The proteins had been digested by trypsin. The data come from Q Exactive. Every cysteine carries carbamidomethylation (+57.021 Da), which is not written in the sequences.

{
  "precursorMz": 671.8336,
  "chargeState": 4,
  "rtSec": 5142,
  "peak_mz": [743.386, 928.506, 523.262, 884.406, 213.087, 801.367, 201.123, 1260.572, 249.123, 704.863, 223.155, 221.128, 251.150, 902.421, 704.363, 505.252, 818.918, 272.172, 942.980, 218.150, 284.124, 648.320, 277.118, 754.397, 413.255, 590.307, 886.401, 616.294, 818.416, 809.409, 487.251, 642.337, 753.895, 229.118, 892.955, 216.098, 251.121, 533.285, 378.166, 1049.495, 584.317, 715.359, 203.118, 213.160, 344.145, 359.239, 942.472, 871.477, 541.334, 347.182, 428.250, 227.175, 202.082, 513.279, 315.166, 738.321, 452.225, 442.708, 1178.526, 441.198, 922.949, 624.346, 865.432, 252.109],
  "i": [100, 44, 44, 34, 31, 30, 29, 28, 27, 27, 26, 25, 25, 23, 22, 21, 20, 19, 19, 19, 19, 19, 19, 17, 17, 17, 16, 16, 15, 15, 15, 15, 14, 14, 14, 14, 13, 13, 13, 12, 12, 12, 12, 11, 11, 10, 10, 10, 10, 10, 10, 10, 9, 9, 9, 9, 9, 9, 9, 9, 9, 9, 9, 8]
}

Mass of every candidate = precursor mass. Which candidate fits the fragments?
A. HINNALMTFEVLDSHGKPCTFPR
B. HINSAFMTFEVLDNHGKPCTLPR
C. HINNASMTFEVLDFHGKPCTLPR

B
The counts of b and y ions that match are 3 for A, 17 for B and 6 for C.

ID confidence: very high
Ions assigned: {"272.172": "y2", "743.386": "y6", "871.477": "y7", "928.506": "y8", "533.285": "y9^2", "590.307": "y10^2", "704.363": "y12^2", "753.895": "y13^2", "818.416": "y14^2", "942.472": "y16^2", "251.150": "b2", "452.225": "b4", "523.262": "b5", "801.367": "b7", "902.421": "b8", "1049.495": "b9", "1178.526": "b10", "809.409": "y14-H2O^2", "347.182": "b3-H2O", "505.252": "b5-H2O", "884.406": "b8-H2O", "442.708": "b8-H2O^2", "1260.572": "b11-NH3", "223.155": "a2", "201.123": "internal-EV-CO", "202.082": "internal-NS", "213.160": "internal-VL", "221.128": "internal-TF-CO", "229.118": "internal-EV", "249.123": "internal-TF", "252.109": "internal-NH", "277.118": "internal-FE", "315.166": "internal-INS", "378.166": "internal-TFE", "704.863": "y12^2+i", "754.397": "y13^2+i", "818.918": "y14^2+i", "942.980": "y16^2+i"}